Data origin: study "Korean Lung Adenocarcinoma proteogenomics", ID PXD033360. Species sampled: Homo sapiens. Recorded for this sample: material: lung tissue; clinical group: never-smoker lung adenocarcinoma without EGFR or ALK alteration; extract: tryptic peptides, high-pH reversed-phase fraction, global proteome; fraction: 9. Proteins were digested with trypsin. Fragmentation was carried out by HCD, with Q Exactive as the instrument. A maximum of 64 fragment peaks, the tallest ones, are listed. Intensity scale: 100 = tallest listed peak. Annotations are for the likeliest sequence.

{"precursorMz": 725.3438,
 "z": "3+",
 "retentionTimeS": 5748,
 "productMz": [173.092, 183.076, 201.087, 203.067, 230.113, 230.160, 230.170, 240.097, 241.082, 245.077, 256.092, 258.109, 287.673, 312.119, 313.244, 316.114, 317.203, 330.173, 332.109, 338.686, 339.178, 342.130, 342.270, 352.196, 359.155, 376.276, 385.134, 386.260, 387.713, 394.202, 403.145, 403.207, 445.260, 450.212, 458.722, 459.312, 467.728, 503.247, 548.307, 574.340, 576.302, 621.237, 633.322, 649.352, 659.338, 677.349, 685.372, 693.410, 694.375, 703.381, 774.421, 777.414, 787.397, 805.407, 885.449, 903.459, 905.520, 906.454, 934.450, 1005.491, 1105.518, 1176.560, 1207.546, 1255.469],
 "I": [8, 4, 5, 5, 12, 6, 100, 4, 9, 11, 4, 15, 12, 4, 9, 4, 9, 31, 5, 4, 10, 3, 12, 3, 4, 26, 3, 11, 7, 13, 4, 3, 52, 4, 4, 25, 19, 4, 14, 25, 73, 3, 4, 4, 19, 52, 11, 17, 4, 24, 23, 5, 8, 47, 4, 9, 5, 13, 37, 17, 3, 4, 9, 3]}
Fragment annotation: 376.28 [y1]; 317.20 [b1]; 445.26 [b2]; 576.30 [b3]; 677.35 [b4]; 805.41 [b5]; 934.45 [b6]; 1005.49 [b7]; 1207.55 [b9]; 459.31 [y2-64]; 574.34 [y3-64]; 703.38 [y4-64]; 774.42 [y5-64]; 903.46 [y6-64]; 1105.52 [y8-64]; 1176.56 [y9-64]; 659.34 [b4-18]; 787.40 [b5-18]; 548.31 [a3]; 649.35 [a4]; 777.41 [a5]; 906.45 [a6]; 173.09 [internal EA-28]; 183.08 [internal EA-18]; 201.09 [internal EA]; 203.07 [internal SD]; 230.11 [internal TQ]; 240.10 [internal QE-18]; 245.08 [internal DE]; 258.11 [internal QE]; 316.11 [internal DEA]; 332.11 [internal SDE]; 359.16 [internal TQE]; 403.15 [internal EASD]; 230.17 [tag ion]
Possible sequences:
1. [+229.1629]-SQMTQEASDEAEDM[+15.9949]K[+229.1629] (0.90)
Modifications: a TMT 6/10/11-plex tag on the N-terminus, oxidation on M14 and a TMT 6/10/11-plex tag on K15
Chemical formula: C81[13C]8H146N20[15N]2O36S2
Calculated monoisotopic mass: 2172.9921 Da
Mass error: +8.0 ppm
Share of listed intensity explained: 75%
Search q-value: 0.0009
Protein match: Ankycorbin (RAI14, Q9P0K7)
Position in protein: 617-631
Residues whose order the peaks leave open: S8-D9, E10-M14